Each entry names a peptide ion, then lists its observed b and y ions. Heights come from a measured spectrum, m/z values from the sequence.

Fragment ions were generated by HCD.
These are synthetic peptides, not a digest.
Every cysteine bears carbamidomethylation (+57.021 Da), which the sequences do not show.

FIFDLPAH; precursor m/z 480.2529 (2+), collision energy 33
156.077, 60 "y1";
227.114, 10 "y2";
261.160, 18 "b2";
324.167, 100 "y3";
437.251, 30 "y4";
552.278, 15 "y5";
699.346, 52 "y6";
812.430, 3 "y7"

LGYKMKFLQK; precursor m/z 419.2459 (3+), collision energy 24
147.113, 4 "y1";
171.113, 4 "b2";
268.166, 2 "y4++";
275.171, 2 "y2";
361.207, 1 "b6++";
388.255, 3 "y3";
397.733, 1 "y6++";
434.741, 2 "b7++";
461.781, 6 "y7++";
462.271, 2 "b4";
535.324, 6 "y4";
543.312, 19 "y8++";
555.312, 1 "b9++";
571.823, 100 "y9++";
593.312, 1 "b5";
663.419, 2 "y5";
721.407, 1 "b6";
794.459, 5 "y6";
868.475, 2 "b7";
922.554, 1 "y7"

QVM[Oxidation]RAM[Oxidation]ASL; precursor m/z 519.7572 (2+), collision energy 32
132.102, 63 "y1";
219.134, 100 "y2";
228.134, 15 "b2";
266.139, 2 "b4++";
290.171, 6 "y3";
301.658, 5 "b5++";
375.170, 24 "b3";
410.694, 10 "b7++";
437.206, 5 "y4";
454.210, 21 "b8++";
531.271, 6 "b4";
602.308, 13 "b5";
664.345, 19 "y6";
749.343, 18 "b6";
811.380, 52 "y7";
820.380, 17 "b7";
907.412, 11 "b8";
910.448, 11 "y8"

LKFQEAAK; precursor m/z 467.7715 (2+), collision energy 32
147.113, 13 "y1";
218.150, 7 "y2";
242.186, 11 "b2";
289.187, 11 "y3";
347.182, 1 "y6++";
389.255, 4 "b3";
411.229, 32 "y7++";
418.230, 12 "y4";
546.288, 11 "y5";
693.357, 100 "y6";
788.430, 1 "b7";
821.452, 13 "y7"

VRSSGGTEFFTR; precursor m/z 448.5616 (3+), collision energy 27
175.119, 8 "y1";
212.121, 4 "y3++";
256.177, 3 "b2";
276.167, 27 "y2";
285.655, 14 "y4++";
323.169, 3 "b7++";
387.691, 2 "b8++";
423.235, 78 "y3";
430.241, 3 "b4";
487.262, 9 "b5";
544.284, 31 "b6";
570.303, 100 "y4";
645.331, 25 "b7";
699.346, 22 "y5";
774.374, 39 "b8";
921.442, 4 "b9"

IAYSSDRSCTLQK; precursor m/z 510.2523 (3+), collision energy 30
147.113, 7 "y1";
185.128, 18 "b2";
275.171, 5 "y2";
388.255, 1 "y3";
446.737, 3 "y7++";
504.251, 2 "y8++";
547.767, 7 "y9++";
591.283, 25 "y10++";
672.814, 100 "y11++";
708.333, 76 "y12++";
1141.494, 4 "b10";
1181.558, 2 "y10"

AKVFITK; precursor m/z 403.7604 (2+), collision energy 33
147.113, 39 "y1";
200.139, 35 "b2";
248.160, 100 "y2";
299.208, 15 "b3";
361.245, 36 "y3";
368.242, 16 "y6++";
446.276, 7 "b4";
508.313, 55 "y4";
559.360, 4 "b5";
607.381, 85 "y5";
735.476, 7 "y6"

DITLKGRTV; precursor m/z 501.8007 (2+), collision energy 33
219.134, 2 "y2";
229.118, 38 "b2";
280.679, 13 "y5++";
330.166, 32 "b3";
337.221, 11 "y6++";
375.235, 2 "y3";
387.745, 71 "y7++";
392.737, 5 "b7++";
432.257, 64 "y4";
443.261, 5 "b8++";
444.287, 15 "y8++";
560.352, 100 "y5";
673.436, 56 "y6";
774.483, 93 "y7";
784.468, 1 "b7"

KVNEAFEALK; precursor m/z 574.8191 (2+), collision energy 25
147.113, 50 "y1";
228.171, 17 "b2";
331.234, 17 "y3";
678.382, 17 "y6";
818.404, 17 "b7";
889.441, 33 "b8";
921.468, 100 "y8";
1002.525, 33 "b9";
1020.536, 67 "y9"

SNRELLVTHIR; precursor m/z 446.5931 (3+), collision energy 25
175.119, 6 "y1";
213.135, 11 "y3++";
244.117, 2 "b4++";
263.658, 28 "y4++";
288.203, 10 "y2";
300.659, 8 "b5++";
313.193, 20 "y5++";
357.201, 10 "b6++";
358.183, 2 "b3";
369.735, 5 "y6++";
406.735, 4 "b7++";
425.262, 35 "y3";
457.259, 5 "b8++";
487.226, 10 "b4";
525.788, 4 "b9++";
526.310, 100 "y4";
568.849, 2 "y9++";
600.310, 46 "b5";
625.378, 46 "y5";
625.870, 2 "y10++";
713.394, 69 "b6";
738.462, 8 "y6";
812.462, 16 "b7";
913.510, 4 "b8"

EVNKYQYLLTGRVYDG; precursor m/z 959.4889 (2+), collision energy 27
229.118, 9 "b2";
343.161, 14 "b3";
471.256, 19 "b4";
634.320, 36 "b5";
666.321, 31 "y6";
733.394, 23 "b12++";
762.378, 14 "b6";
767.368, 60 "y7";
782.928, 13 "b13++";
788.412, 33 "y13++";
845.433, 48 "y14++";
864.459, 24 "b14++";
880.452, 53 "y8";
921.973, 55 "b15++";
925.441, 9 "b7";
993.536, 51 "y9";
1038.526, 15 "b8";
1151.609, 11 "b9";
1156.600, 70 "y10";
1252.657, 9 "b10";
1284.658, 79 "y11";
1447.722, 100 "y12"

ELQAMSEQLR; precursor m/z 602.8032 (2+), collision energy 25
175.119, 10 "y1";
243.134, 14 "b2";
288.203, 8 "y2";
316.672, 1 "y5++";
371.193, 19 "b3";
382.192, 4 "y6++";
416.262, 12 "y3";
442.230, 12 "b4";
481.740, 21 "y8++";
538.282, 3 "y9++";
545.304, 18 "y4";
573.270, 4 "b5";
632.336, 100 "y5";
763.377, 73 "y6";
834.414, 91 "y7";
962.472, 30 "y8"

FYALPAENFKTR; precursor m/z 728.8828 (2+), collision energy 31
175.119, 8 "y1";
276.167, 2 "y2";
311.139, 43 "b2";
382.176, 58 "b3";
481.756, 23 "y8++";
495.260, 2 "b4";
538.298, 7 "y9++";
551.330, 2 "y4";
573.817, 2 "y10++";
665.373, 5 "y5";
794.416, 3 "y6";
865.453, 6 "y7";
962.505, 100 "y8";
1075.589, 6 "y9";
1146.627, 13 "y10";
1309.690, 1 "y11"

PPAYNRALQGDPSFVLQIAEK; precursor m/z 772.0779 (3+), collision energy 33
147.113, 39 "y1";
195.113, 7 "b2";
266.150, 7 "b3";
276.155, 27 "y2";
347.193, 64 "y3";
385.701, 3 "b7++";
429.213, 3 "b4";
460.277, 36 "y4";
506.272, 10 "b9++";
534.783, 3 "b10++";
543.256, 4 "b5";
566.324, 11 "y10++";
588.335, 20 "y5";
592.296, 100 "b11++";
684.339, 29 "b13++";
701.419, 34 "y6";
716.378, 4 "y13++";
757.873, 69 "b14++";
770.394, 4 "b7";
772.920, 16 "y14++";
800.488, 18 "y7";
807.407, 77 "b15++";
863.949, 20 "b16++";
883.478, 7 "b8";
886.489, 5 "y16++";
927.979, 17 "b17++";
943.510, 7 "y17++";
947.556, 16 "y8";
984.521, 4 "b18++";
1011.537, 8 "b9";
1025.042, 8 "y18++";
1034.588, 14 "y9";
1060.560, 10 "y19++";
1068.558, 7 "b10";
1109.087, 43 "y20++";
1131.641, 40 "y10";
1183.585, 46 "b11";
1303.689, 7 "y12";
1514.739, 5 "b14";
1613.807, 4 "b15"